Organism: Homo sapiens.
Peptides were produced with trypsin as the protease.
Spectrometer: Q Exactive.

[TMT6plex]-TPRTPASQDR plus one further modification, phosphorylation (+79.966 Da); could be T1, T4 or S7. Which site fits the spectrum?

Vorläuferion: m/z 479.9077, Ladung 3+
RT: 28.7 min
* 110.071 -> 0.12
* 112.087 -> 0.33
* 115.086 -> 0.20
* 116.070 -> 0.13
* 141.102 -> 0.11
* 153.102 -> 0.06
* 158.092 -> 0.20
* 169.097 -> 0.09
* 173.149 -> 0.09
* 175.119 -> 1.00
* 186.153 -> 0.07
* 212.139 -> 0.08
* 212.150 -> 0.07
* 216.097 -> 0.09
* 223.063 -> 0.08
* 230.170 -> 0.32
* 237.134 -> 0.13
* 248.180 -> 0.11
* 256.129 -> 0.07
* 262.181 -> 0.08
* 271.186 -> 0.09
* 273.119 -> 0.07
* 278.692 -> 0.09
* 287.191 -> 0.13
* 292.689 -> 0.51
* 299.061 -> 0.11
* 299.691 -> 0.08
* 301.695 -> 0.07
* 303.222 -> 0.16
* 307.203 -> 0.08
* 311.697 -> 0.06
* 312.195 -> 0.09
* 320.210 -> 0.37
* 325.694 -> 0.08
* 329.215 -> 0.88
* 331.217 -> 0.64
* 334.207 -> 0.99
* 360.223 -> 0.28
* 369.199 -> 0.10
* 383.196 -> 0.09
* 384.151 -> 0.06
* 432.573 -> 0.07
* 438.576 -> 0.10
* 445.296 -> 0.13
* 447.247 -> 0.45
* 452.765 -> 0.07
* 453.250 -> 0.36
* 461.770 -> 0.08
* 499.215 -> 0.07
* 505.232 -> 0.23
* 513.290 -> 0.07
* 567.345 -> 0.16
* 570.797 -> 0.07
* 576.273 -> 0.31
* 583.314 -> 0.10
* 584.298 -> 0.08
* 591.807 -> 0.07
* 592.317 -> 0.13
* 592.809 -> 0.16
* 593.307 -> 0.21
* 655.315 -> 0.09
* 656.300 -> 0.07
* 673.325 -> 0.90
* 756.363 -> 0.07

Site assignment: T4 ([TMT6plex]-TPRT[Phospho]PASQDR). Localization to T4 is in line with b3^2+ at 292.689 and b1 at 331.217; localization to T1 is not. The assignment to T4 agrees with y4 at 505.232, y5 at 576.273 and y6 at 673.325, while the assignment to S7 does not.

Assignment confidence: almost certain
Matched peaks: 175.119 = y1 +R, 505.232 = y4 +SQD, 576.273 = y5 +A, 673.325 = y6 +P, 331.217 = b1 +[TMT6plex]-T, 292.689 = b3^2+ +PR, 383.196 = b4^2+ +T[Phospho], 158.092 = y1-17, 273.119 = y2-17, 655.315 = y6-18, 656.300 = y6-17, 756.363 = y7-98, 567.345 = b3-17, 334.207 = b4-98^2+, 461.770 = b7-98^2+, 583.314 = b9-98^2+, 303.222 = a1, 447.247 = precursor-98^3+, 141.102 = PA-28 internal, 169.097 = PA internal, 216.097 = SQ internal, 256.129 = PAS internal, 499.215 = PASQD internal, 112.087 = immonium R-17, 230.170 = tag ion